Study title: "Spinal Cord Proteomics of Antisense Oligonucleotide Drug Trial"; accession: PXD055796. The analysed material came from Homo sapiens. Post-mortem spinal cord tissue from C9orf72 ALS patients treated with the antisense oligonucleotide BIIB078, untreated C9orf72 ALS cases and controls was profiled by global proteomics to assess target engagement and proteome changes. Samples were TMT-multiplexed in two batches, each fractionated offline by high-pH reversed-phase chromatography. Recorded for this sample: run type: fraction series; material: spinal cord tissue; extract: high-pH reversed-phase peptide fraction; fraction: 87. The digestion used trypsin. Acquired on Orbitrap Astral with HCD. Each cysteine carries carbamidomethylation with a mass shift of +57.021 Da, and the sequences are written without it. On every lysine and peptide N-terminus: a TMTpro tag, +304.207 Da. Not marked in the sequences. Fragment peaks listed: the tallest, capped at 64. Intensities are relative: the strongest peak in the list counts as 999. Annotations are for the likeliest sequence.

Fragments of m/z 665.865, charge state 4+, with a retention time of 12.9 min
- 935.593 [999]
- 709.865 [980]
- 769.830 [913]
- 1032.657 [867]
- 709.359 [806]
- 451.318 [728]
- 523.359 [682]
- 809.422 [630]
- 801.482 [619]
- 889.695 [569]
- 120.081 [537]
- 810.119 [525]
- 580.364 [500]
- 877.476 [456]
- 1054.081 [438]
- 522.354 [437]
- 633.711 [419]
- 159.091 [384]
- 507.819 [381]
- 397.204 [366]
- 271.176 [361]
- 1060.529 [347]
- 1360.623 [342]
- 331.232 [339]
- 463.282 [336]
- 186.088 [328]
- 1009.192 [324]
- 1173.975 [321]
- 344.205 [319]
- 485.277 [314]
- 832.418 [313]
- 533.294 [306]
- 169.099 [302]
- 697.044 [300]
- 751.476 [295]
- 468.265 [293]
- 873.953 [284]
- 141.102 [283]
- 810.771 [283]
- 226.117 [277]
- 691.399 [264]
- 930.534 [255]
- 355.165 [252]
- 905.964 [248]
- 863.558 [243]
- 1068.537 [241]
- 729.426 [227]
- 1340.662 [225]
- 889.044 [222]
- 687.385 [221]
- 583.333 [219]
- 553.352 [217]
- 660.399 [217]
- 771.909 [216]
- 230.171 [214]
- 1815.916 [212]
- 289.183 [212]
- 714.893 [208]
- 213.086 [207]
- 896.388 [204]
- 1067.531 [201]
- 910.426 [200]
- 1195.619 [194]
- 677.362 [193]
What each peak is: y1 +K 451.318 | y2 +E 580.364 | y10(2+) 709.359 | y12(2+) +LS 809.422 | y13(2+) +E 873.953 | b2 +TG 463.282 | b5 +PQL 801.482 | y3-NH3 691.399 | imm. F 120.081 | y10(2+) iso1 709.865
Candidate: TGPQLLELSPGEGFSIQEK + a sodium ion in place of a proton (+21.982 Da) (site open) (confidence 40%)
Measured neutral mass: 2659.431 Da